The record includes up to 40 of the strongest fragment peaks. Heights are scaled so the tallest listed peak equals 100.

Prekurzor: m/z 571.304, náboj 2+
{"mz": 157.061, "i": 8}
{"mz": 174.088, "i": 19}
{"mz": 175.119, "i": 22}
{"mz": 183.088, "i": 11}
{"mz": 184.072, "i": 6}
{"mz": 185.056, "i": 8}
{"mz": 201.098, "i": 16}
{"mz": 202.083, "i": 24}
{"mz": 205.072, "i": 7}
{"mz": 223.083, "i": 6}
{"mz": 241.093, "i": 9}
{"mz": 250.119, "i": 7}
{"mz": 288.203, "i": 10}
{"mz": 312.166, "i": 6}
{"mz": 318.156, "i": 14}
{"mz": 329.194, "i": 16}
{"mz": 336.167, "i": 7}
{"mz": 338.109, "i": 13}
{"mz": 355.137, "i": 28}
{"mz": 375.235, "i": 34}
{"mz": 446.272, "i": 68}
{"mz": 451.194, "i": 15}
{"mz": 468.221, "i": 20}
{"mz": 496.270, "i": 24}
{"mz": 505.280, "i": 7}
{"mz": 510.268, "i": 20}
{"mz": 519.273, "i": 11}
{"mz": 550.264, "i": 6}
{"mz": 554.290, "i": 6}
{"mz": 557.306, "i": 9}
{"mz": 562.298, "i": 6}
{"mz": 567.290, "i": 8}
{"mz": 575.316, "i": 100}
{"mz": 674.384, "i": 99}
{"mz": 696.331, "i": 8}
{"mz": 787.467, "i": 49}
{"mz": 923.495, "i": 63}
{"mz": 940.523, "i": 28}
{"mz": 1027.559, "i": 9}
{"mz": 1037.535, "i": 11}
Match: (carb)-SSHIVEASIR
Chance of being right: 0.99
Alternative assignments: none close
Theoretical neutral mass: 1140.5887 Da
Explained intensity: 55%
Bonds covered: 7 of 9
Protein: G protein-activated inward rectifier potassium channel 3 (KCNJ9, Q92806)
Protein positions: 197-206
Matched peaks:
175.119 → y1
288.203 → y2
375.235 → y3
446.272 → y4
575.316 → y5
674.384 → y6
787.467 → y7
355.137 → b3
468.221 → b4
567.290 → b5
696.331 → b6
557.306 → y5-18
562.298 → parent-18(2+)

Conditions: Sample: Homo sapiens. Enzymatic digestion was performed using trypsin. Tandem mass spectra were obtained by HCD.